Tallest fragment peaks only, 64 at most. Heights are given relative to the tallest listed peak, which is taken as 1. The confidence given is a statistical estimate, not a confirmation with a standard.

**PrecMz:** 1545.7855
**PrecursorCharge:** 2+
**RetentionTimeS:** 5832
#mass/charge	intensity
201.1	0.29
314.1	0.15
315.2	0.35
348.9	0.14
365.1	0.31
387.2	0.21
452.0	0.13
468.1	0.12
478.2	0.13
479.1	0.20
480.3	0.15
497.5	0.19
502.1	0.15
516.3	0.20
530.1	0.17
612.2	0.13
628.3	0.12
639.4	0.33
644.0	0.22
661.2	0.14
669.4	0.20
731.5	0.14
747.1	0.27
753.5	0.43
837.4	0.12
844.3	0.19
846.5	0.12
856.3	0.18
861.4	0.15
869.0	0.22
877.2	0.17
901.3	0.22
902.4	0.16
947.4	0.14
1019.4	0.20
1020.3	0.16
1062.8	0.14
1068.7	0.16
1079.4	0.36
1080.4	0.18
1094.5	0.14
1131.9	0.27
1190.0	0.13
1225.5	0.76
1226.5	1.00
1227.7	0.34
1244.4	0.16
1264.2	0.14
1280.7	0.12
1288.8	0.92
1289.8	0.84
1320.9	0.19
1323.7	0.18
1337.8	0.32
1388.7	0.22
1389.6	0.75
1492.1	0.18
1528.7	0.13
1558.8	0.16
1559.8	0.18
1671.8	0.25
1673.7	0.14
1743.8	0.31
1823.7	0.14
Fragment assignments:
  639.4 y5
  753.5 y6
  1225.5 y10
  1388.7 y11
  1558.8 y13
  1671.8 y14
  1288.8 y23++
  1389.6 y25++
  201.1 b2
  314.1 b3
  612.2 b6
  669.4 b7
  1244.4 b12-NH3
  1559.8 y13 iso1
First choice: SLISNPGC[Carbamidomethyl]YPTASALGLYPFIDNHLIEK, 0.90
Modifications: carbamidomethylation on C8
Chemical formula: C141H216N34O42S
Monoisotopic mass: 3089.5532 Da
Error: +1.0 ppm
Matched intensity: 31%
Cleavages seen: 11 of 27
Source protein: N-acetyl-gamma-glutamyl-phosphate reductase (argC, D6GTX7)
Neutral mass: 3089.556 Da

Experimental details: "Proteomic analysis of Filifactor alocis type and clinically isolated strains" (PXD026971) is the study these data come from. The sample was sourced from Filifactor alocis. The sample: material: cells; medium: fastidious anaerobe agar; time: 3 days; extract: tryptic digest (PreOmics iST). Peptides were produced with trypsin as the protease. Mass spectrometer: Orbitrap Fusion. Fragmentation method: HCD. The fragment scans are low resolution (about ±0.5 m/z).